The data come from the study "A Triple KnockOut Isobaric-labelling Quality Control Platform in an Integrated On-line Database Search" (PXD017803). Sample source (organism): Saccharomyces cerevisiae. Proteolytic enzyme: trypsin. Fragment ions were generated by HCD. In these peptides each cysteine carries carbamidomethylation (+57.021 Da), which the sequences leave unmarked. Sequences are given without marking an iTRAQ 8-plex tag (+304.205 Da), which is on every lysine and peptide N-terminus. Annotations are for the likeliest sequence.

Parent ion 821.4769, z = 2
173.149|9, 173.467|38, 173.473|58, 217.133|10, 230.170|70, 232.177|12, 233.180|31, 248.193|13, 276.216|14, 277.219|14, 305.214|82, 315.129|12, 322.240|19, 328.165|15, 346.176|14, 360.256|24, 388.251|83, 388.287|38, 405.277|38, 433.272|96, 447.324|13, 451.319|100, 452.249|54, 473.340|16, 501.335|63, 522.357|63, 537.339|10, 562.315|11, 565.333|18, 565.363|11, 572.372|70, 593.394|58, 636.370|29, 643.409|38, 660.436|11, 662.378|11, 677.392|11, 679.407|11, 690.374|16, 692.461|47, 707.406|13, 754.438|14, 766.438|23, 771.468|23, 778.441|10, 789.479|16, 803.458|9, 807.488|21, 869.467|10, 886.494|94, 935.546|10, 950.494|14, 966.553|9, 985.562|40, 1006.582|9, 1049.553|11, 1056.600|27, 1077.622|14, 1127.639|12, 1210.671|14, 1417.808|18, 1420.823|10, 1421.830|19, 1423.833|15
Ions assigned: y1 451.32 | y2 522.36 | y3 593.39 | y4 692.46 | y5 807.49 | y6 935.55 | y7 1006.58 | y8 1077.62 | b1 452.25 | b2 565.33 | b3 636.37 | b4 707.41 | b6 950.49 | b7 1049.55 | y5-H2O 789.48 | b2-CH4SO 501.34 | b3-CH4SO 572.37 | b4-CH4SO 643.41 | b5-CH4SO 771.47 | b6-CH4SO 886.49 | b7-CH4SO 985.56 | b8-CH4SO 1056.60 | b9-CH4SO 1127.64 | a2 537.34 | a4 679.41 | AQD internal 315.13 | whole tag 305.21
Proposed peptide: M[+15.9949]LAAQDVAAK (prob. 0.99)
Formula: C57[13C]14H124N18[15N]2O21S; Intensity explained: 53%; Backbone bonds with an ion: 9 of 9; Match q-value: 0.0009; Observed mass: 1640.939 Da